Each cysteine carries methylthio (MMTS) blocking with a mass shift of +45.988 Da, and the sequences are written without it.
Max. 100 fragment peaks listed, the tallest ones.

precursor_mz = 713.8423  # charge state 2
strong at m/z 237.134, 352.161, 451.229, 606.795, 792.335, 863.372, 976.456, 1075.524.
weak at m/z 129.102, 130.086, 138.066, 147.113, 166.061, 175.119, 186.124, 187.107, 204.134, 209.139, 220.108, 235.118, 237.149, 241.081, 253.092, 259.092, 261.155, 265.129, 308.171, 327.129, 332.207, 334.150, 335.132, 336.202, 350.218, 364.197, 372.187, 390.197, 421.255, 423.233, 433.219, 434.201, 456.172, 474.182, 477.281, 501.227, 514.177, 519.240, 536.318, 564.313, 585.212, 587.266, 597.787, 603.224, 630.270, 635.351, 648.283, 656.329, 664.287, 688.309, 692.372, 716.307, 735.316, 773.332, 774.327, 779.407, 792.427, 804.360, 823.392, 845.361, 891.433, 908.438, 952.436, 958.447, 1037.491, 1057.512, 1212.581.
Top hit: DVHVIAGSEEEGGK
Assignment confidence: high
Monoisotopic mass: 1425.6736 Da; Explained intensity: 91%; Bonds covered: 13 of 13; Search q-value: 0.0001; Neutral mass: 1425.670 Da; Residues whose order the peaks leave open: none
What each peak is:
* 147.113 = y1
* 204.134 = y2
* 261.155 = y3
* 390.197 = y4
* 519.240 = y5
* 648.283 = y6
* 735.316 = y7
* 792.335 = y8
* 863.372 = y9
* 976.456 = y10
* 1075.524 = y11
* 1212.581 = y12
* 606.795 = y12 2+
* 656.329 = y13 2+
* 352.161 = b3
* 451.229 = b4
* 564.313 = b5
* 635.351 = b6
* 692.372 = b7
* 779.407 = b8
* 908.438 = b9
* 1037.491 = b10
* 129.102 = y1-H2O
* 130.086 = y1-NH3
* 186.124 = y2-H2O
* 372.187 = y4-H2O
* 501.227 = y5-H2O
* 630.270 = y6-H2O
* 774.327 = y8-H2O
* 845.361 = y9-H2O
* 958.447 = y10-H2O
* 1057.512 = y11-H2O
* 597.787 = y12-H2O 2+
* 334.150 = b3-H2O
* 433.219 = b4-H2O
* 187.107 = a2
* 423.233 = a4
* 536.318 = a5
* 209.139 = internal-VH-CO
* 237.134 = internal-VH
* 241.081 = internal-EE-H2O
* 259.092 = internal-EE
* 336.202 = internal-VHV
* 350.218 = internal-HVI
* 421.255 = internal-HVIA

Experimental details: Organism of origin: Marchantia polymorpha. Proteolysis was carried out with trypsin. The instrument in this experiment was Orbitrap Exploris 480; ions were fragmented by HCD.